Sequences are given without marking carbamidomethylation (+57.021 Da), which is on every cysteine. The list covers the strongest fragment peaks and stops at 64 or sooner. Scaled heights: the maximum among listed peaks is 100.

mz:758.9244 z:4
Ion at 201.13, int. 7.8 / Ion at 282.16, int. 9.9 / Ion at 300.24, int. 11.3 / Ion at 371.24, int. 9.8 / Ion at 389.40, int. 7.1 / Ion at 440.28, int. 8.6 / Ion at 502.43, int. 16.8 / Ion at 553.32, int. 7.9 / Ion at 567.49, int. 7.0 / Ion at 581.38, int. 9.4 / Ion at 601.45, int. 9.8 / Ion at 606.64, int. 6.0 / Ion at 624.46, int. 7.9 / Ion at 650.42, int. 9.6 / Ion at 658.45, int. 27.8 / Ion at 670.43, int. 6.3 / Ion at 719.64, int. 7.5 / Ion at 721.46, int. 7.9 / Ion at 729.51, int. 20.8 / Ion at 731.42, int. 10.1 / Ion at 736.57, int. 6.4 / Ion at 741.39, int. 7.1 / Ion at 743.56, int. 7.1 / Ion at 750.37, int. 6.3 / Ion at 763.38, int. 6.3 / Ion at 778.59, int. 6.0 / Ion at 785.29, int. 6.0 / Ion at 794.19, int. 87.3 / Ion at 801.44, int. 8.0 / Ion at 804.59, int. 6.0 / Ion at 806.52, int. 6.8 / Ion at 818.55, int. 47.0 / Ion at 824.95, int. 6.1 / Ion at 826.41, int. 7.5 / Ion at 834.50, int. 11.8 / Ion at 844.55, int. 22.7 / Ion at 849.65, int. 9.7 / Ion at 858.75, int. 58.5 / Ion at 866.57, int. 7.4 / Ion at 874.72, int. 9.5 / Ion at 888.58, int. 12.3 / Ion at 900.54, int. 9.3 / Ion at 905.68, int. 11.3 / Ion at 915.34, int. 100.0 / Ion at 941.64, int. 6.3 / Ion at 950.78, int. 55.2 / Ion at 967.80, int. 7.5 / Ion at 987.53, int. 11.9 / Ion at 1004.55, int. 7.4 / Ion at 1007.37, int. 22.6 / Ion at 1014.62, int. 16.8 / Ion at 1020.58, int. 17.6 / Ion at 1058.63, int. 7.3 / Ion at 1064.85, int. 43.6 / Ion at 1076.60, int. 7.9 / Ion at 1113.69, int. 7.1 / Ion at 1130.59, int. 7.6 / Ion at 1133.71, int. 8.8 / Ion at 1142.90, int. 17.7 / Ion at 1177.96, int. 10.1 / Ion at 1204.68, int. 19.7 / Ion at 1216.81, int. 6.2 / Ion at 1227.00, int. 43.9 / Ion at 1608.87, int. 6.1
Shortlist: {"EAVAPLPAGVDLAIEPGRYVVADAGVLLTR": "near certain"}
Modified residues: none
Theoretical neutral mass: 3031.6706 Da
Explained intensity: 80%
Residues the ladder does not order: E1-A2, P5-L6, P16-Y19, V21-A22, L28-R30
Peaks accounted for:
  389.40 y(3)
  502.43 y(4)
  601.45 y(5)
  658.45 y(6)
  729.51 y(7)
  844.55 y(8)
  1014.62 y(10)
  1113.69 y(11)
  794.19 y(15)(2+)
  858.75 y(16)(2+)
  915.34 y(17)(2+)
  950.78 y(18)(2+)
  1007.37 y(19)(2+)
  1064.85 y(20)(2+)
  1142.90 y(22)(2+)
  1177.96 y(23)(2+)
  1227.00 y(24)(2+)
  818.55 y(24)(3+)
  201.13 b(2)
  300.24 b(3)
  371.24 b(4)
  581.38 b(6)
  806.52 b(9)
  905.68 b(10)
  1020.58 b(11)
  1133.71 b(12)
  1204.68 b(13)
  1216.81 b(25)(2+)
  849.65 y(16)-H2O(2+)
  941.64 y(18)-H2O(2+)
  282.16 b(3)-H2O
  731.42 b(8)-H2O
  763.38 b(16)-H2O(2+)
  440.28 a(5)
  650.42 a(7)
  721.46 a(8)
  778.59 a(9)
  888.58 y(26)(3+) or b(10)-NH3

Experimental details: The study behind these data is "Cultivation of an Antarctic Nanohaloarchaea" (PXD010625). Recorded for this sample: run type: fraction series; organism: Candidatus Nanohaloarchaeum antarcticus with Halorubrum lacusprofundi (enrichment co-culture); material: cells (whole cell protein extract); extract: SDS-PAGE gel slice, in-gel trypsin digest; fraction: gel slice 52-95 kDa. The proteins were cleaved with trypsin. Instrument for these spectra: Orbitrap Fusion Lumos. The fragment scans are low resolution (about ±0.5 m/z).